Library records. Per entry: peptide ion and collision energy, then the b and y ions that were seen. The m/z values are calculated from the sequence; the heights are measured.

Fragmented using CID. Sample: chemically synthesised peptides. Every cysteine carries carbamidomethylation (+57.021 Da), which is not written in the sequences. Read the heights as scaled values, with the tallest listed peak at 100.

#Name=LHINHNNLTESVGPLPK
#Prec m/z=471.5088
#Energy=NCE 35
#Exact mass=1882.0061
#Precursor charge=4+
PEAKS
x 147.1128 | I 1 | assignment y1
x 179.1284 | I 1 | assignment y3²⁺
x 227.6548 | I 8 | assignment y4²⁺
x 244.1656 | I 7 | assignment y2
x 251.1503 | I 2 | assignment b2
x 256.1656 | I 27 | assignment y5²⁺
x 305.6998 | I 7 | assignment y6²⁺
x 308.1717 | I 1 | assignment b5²⁺
x 319.5069 | I 1 | assignment b8³⁺
x 349.2158 | I 9 | assignment y7²⁺
x 353.1894 | I 5 | assignment b9³⁺
x 357.2496 | I 5 | assignment y3
x 364.2343 | I 1 | assignment b3
x 365.1932 | I 1 | assignment b6²⁺
x 396.2036 | I 6 | assignment b10³⁺
x 413.7371 | I 5 | assignment y8²⁺
x 422.2146 | I 3 | assignment b7²⁺
x 425.2143 | I 18 | assignment b11³⁺
x 454.3024 | I 49 | assignment y4
x 458.2371 | I 45 | assignment b12³⁺
x 464.2609 | I 4 | assignment y9²⁺
x 478.7567 | I 8 | assignment b8²⁺
x 507.2670 | I 1 | assignment y14³⁺
x 509.5952 | I 2 | assignment b14³⁺
x 511.3239 | I 100 | assignment y5
x 520.8030 | I 10 | assignment y10²⁺
x 529.2805 | I 12 | assignment b9²⁺
x 544.9617 | I 1 | assignment y15³⁺
x 547.2899 | I 10 | assignment b15³⁺
x 579.6408 | I 2 | assignment b16³⁺
x 593.8018 | I 41 | assignment b10²⁺
x 610.3923 | I 10 | assignment y6
x 615.3362 | I 1 | assignment b5
x 637.3178 | I 78 | assignment b11²⁺
x 686.8521 | I 16 | assignment b12²⁺
x 697.4243 | I 10 | assignment y7
x 715.3628 | I 8 | assignment b13²⁺
x 729.3791 | I 1 | assignment b6
x 760.3968 | I 1 | assignment y14²⁺
x 763.8892 | I 1 | assignment b14²⁺
x 816.9388 | I 1 | assignment y15²⁺
x 826.4669 | I 2 | assignment y8
x 843.4220 | I 1 | assignment b7
x 868.9576 | I 1 | assignment b16²⁺
x 956.5061 | I 1 | assignment b8
x 1040.5986 | I 1 | assignment y10

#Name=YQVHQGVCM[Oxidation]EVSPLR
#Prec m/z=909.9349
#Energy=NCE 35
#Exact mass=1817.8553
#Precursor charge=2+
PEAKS
x 288.2030 | I 1 | assignment y2
x 292.1292 | I 7 | assignment b2
x 385.2558 | I 17 | assignment y3
x 391.1976 | I 4 | assignment b3
x 424.2207 | I 1 | assignment y7²⁺
x 472.2878 | I 31 | assignment y4
x 486.7214 | I 1 | assignment b8²⁺
x 504.2361 | I 1 | assignment y8²⁺
x 528.2565 | I 23 | assignment b4
x 560.2391 | I 1 | assignment b9²⁺
x 571.3562 | I 13 | assignment y5
x 582.2810 | I 1 | assignment y10²⁺
x 624.7604 | I 1 | assignment b10²⁺
x 646.3103 | I 3 | assignment y11²⁺
x 656.3151 | I 40 | assignment b5
x 674.2947 | I 3 | assignment b11²⁺
x 700.3988 | I 9 | assignment y6
x 713.3365 | I 9 | assignment b6
x 714.8398 | I 100 | assignment y12²⁺
x 764.3740 | I 57 | assignment y13²⁺
x 766.3370 | I 1 | assignment b13²⁺
x 812.4050 | I 33 | assignment b7
x 828.4033 | I 6 | assignment y14²⁺
x 847.4342 | I 10 | assignment y7
x 972.4356 | I 8 | assignment b8
x 1007.4648 | I 41 | assignment y8
x 1106.5333 | I 8 | assignment y9
x 1119.4711 | I 4 | assignment b9
x 1163.5547 | I 90 | assignment y10
x 1248.5135 | I 11 | assignment b10
x 1291.6133 | I 54 | assignment y11
x 1347.5820 | I 25 | assignment b11
x 1428.6722 | I 19 | assignment y12
x 1434.6140 | I 12 | assignment b12
x 1527.7406 | I 6 | assignment y13
x 1531.6669 | I 1 | assignment b13
x 1644.7509 | I 4 | assignment b14

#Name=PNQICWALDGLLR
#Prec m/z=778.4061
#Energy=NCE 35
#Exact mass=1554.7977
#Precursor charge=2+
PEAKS
x 288.2030 | I 3 | assignment y2
x 340.1616 | I 30 | assignment b3
x 401.2871 | I 2 | assignment y3
x 453.2456 | I 17 | assignment b4
x 458.3085 | I 45 | assignment y4
x 472.2716 | I 1 | assignment y8²⁺
x 552.2869 | I 1 | assignment y9²⁺
x 573.3355 | I 25 | assignment y5
x 613.2762 | I 9 | assignment b5
x 672.8583 | I 2 | assignment y11²⁺
x 686.4196 | I 32 | assignment y6
x 729.8798 | I 4 | assignment y12²⁺
x 757.4567 | I 41 | assignment y7
x 799.3556 | I 8 | assignment b6
x 870.3927 | I 9 | assignment b7
x 943.5359 | I 44 | assignment y8
x 983.4767 | I 9 | assignment b8
x 1098.5037 | I 29 | assignment b9
x 1103.5667 | I 100 | assignment y9
x 1155.5251 | I 1 | assignment b10
x 1216.6506 | I 31 | assignment y10
x 1268.6093 | I 4 | assignment b11
x 1344.7092 | I 17 | assignment y11
x 1381.6932 | I 4 | assignment b12
x 1458.7522 | I 1 | assignment y12

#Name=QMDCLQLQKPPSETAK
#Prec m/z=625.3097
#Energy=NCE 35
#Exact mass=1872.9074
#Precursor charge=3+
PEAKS
x 218.1499 | I 1 | assignment y2
x 260.1064 | I 3 | assignment b2
x 268.1397 | I 1 | assignment y5²⁺
x 316.6661 | I 1 | assignment y6²⁺
x 319.1976 | I 4 | assignment y3
x 365.1925 | I 34 | assignment y7²⁺
x 375.1333 | I 7 | assignment b3
x 429.2400 | I 61 | assignment y8²⁺
x 448.2402 | I 1 | assignment y4
x 493.2693 | I 18 | assignment y9²⁺
x 535.1639 | I 1 | assignment b4
x 535.2722 | I 1 | assignment y5
x 549.8113 | I 76 | assignment y10²⁺
x 613.8406 | I 81 | assignment y11²⁺
x 621.8021 | I 1 | assignment b10²⁺
x 632.3250 | I 13 | assignment y6
x 648.2480 | I 3 | assignment b5
x 670.3285 | I 53 | assignment b11²⁺
x 670.3826 | I 53 | assignment y12²⁺
x 729.3777 | I 100 | assignment y7
x 750.3979 | I 27 | assignment y13²⁺
x 776.3066 | I 2 | assignment b6
x 778.3658 | I 1 | assignment b13²⁺
x 807.9114 | I 74 | assignment y14²⁺
x 857.4727 | I 5 | assignment y8
x 864.4082 | I 4 | assignment b15²⁺
x 873.4317 | I 18 | assignment y15²⁺
x 889.3906 | I 1 | assignment b7
x 985.5313 | I 2 | assignment y9
x 1017.4492 | I 3 | assignment b8
x 1098.6154 | I 1 | assignment y10
x 1145.5442 | I 1 | assignment b9
x 1242.5969 | I 1 | assignment b10

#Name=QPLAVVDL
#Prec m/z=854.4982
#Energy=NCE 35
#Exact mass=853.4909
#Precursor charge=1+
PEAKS
x 247.1288 | I 1 | assignment y2
x 339.2027 | I 7 | assignment b3
x 346.1973 | I 2 | assignment y3
x 410.2398 | I 10 | assignment b4
x 445.2657 | I 6 | assignment y4
x 509.3082 | I 54 | assignment b5
x 516.3028 | I 7 | assignment y5
x 608.3766 | I 100 | assignment b6
x 629.3868 | I 8 | assignment y6
x 723.4036 | I 49 | assignment b7
x 726.4396 | I 5 | assignment y7

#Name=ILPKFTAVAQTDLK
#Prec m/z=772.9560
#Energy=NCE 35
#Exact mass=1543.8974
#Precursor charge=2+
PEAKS
x 227.1754 | I 1 | assignment b2
x 260.1969 | I 6 | assignment y2
x 324.2282 | I 1 | assignment b3
x 375.2238 | I 1 | assignment y3
x 386.2418 | I 1 | assignment b7²⁺
x 423.2400 | I 1 | assignment y8²⁺
x 452.3231 | I 1 | assignment b4
x 471.2946 | I 1 | assignment b9²⁺
x 476.2715 | I 4 | assignment y4
x 535.3239 | I 1 | assignment b10²⁺
x 547.2980 | I 1 | assignment y10²⁺
x 599.3915 | I 4 | assignment b5
x 604.3301 | I 4 | assignment y5
x 611.3455 | I 5 | assignment y11²⁺
x 643.3611 | I 2 | assignment b12²⁺
x 659.8719 | I 100 | assignment y12²⁺
x 675.3672 | I 14 | assignment y6
x 699.9032 | I 1 | assignment b13²⁺
x 700.4392 | I 3 | assignment b6
x 716.4139 | I 11 | assignment y13²⁺
x 774.4356 | I 1 | assignment y7
x 845.4727 | I 10 | assignment y8
x 870.5447 | I 3 | assignment b8
x 941.5818 | I 2 | assignment b9
x 946.5204 | I 19 | assignment y9
x 1069.6405 | I 1 | assignment b10
x 1093.5887 | I 31 | assignment y10
x 1170.6881 | I 1 | assignment b11
x 1221.6837 | I 2 | assignment y11
x 1285.7151 | I 7 | assignment b12
x 1318.7366 | I 12 | assignment y12
x 1398.7991 | I 2 | assignment b13
x 1431.8206 | I 1 | assignment y13